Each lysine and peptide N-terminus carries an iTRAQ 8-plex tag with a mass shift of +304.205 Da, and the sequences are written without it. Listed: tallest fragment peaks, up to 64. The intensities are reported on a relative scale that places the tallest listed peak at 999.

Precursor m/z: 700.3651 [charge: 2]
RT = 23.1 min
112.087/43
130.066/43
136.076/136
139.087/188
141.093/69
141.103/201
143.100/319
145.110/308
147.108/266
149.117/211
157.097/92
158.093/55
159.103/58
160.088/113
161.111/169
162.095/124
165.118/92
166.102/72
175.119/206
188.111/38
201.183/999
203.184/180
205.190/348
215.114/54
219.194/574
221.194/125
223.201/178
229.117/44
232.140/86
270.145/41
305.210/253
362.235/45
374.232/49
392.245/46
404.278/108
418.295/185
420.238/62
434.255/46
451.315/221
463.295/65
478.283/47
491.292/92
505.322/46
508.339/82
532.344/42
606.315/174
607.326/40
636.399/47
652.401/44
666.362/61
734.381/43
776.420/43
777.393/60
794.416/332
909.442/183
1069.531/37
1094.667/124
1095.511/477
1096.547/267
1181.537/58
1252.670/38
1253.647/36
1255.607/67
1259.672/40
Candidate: WDQSTFVGR [very strong, 99%]
PTMs: only the fixed ones
Monoisotopic mass: 1398.7199 Da
Precursor error: -3.0 ppm
Share of listed intensity explained: 20%
Bonds covered: 7 of 8
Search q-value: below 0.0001
Stretches of unproven order: S4-T5
Marked peaks:
175.119 → y(1) +R
232.140 → y(2) +G
478.283 → y(4) +FV
666.362 → y(6) +ST
794.416 → y(7) +Q
909.442 → y(8) +D
491.292 → b(1) +W
606.315 → b(2) +D
734.381 → b(3) +Q
1069.531 → b(6) +STF
158.093 → y(1)-NH3
215.114 → y(2)-NH3
777.393 → y(7)-NH3
463.295 → a(1)
112.087 → immonium R-NH3
305.210 → tag ion

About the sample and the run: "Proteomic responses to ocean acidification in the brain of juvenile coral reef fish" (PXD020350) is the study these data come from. Sample organism: Acanthochromis polyacanthus. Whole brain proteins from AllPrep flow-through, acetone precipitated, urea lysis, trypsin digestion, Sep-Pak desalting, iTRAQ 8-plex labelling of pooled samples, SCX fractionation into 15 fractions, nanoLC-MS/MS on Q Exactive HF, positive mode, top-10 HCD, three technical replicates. Conditions of this sample: material: whole brain; time: juvenile, 5 weeks old; extract: protein, tryptic peptides, SCX fractionated; mixed channels: control and elevated CO2 (short-term, long-term, inter-generational) for sensitive and tolerant parental phenotypes. Protein cleavage by trypsin. Measurements were performed with Q Exactive HF as the instrument.